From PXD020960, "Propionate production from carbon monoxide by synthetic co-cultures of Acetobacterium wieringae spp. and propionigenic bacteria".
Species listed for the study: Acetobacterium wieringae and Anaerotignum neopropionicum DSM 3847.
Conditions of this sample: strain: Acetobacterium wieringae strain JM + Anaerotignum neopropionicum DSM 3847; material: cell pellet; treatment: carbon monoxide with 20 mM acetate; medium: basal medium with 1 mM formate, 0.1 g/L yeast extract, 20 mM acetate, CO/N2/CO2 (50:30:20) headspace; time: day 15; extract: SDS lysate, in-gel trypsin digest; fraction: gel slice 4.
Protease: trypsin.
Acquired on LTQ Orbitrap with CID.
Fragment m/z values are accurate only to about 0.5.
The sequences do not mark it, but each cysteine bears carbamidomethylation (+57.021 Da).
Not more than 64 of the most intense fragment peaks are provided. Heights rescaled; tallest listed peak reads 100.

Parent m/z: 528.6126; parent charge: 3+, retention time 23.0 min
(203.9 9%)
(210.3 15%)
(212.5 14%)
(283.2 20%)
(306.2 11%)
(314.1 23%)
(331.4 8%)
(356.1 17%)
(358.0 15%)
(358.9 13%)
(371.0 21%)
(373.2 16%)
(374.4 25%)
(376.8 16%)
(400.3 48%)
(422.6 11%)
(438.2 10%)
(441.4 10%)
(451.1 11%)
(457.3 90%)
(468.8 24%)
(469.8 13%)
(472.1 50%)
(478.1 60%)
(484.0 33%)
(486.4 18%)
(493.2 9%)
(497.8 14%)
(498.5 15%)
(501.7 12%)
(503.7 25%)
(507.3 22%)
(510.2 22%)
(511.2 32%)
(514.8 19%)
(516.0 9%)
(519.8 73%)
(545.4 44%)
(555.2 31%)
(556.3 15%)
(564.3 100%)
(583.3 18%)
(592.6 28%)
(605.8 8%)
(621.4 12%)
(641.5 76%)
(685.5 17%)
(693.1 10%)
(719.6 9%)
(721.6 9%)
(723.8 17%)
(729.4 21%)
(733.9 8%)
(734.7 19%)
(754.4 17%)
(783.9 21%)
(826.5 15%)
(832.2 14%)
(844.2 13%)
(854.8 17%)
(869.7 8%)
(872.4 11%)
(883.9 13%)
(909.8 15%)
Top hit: LM(ox)PAAEGTGVIAGGPAR, probability 0.75
Ions assigned: b(12)++ = 564.3, y(5) = 457.3, y(7) = 641.5, b(11)-H2O++ = 519.8, y(11)++ = 478.1, b(10)++ = 472.1, y(4) = 400.3, y(8)++ = 371.0, b(14)++ = 621.4